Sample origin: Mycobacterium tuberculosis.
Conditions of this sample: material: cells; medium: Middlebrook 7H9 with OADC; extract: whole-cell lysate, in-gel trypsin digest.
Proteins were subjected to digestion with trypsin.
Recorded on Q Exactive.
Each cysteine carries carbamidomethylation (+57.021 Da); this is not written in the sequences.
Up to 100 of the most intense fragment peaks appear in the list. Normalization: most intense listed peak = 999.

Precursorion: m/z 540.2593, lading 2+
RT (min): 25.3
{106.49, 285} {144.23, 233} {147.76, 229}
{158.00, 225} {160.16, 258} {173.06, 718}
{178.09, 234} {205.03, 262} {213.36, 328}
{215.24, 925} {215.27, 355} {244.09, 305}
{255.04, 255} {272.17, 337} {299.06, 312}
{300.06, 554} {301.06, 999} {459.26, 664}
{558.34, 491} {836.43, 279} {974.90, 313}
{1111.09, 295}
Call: DGADYVINGR
Assignment confidence: highly likely, 90%
Modified residues: none; Molecular formula: C45H70N14O17; Precursor error: -0.3 ppm; Intensity explained: 20%; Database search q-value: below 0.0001; From protein: Probable acyl-CoA dehydrogenase FadE2 (fadE2, P96831); Precursor neutral mass: 1078.504 Da
Peak assignments: y5 (558.34), y7 (836.43), b2 (173.06), b3 (244.09)